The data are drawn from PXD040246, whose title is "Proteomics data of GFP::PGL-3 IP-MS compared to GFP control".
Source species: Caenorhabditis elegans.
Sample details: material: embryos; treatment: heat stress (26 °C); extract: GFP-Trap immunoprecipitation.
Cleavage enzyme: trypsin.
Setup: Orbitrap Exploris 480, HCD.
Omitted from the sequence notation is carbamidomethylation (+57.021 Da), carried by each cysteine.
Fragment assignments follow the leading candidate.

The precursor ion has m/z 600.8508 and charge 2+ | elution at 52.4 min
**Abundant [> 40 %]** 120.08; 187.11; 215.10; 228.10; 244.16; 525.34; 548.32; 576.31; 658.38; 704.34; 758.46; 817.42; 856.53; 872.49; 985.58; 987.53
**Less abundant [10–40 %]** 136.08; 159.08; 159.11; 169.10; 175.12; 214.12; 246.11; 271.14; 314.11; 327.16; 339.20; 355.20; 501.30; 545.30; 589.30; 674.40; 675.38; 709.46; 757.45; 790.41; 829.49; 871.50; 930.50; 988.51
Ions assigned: 244.16 (y2), 525.34 (y5), 709.46 (y7), 856.53 (y8), 159.08 (b2), 246.11 (b3), 228.10 (b3-H2O), 327.16 (b4-H2O), 120.08 (imm F)
Candidate peptides:
- SASVFAIPALPK: 0.99
PTMs: none | Precursor error: -3.6 ppm | Share of listed intensity explained: 23% | Bonds covered: 6 of 11 | Taxon: Caenorhabditis elegans | Observed mass: 1199.687 Da | Stretches of unproven order: S1-A2, A6-I7, P8-L10, P11-K12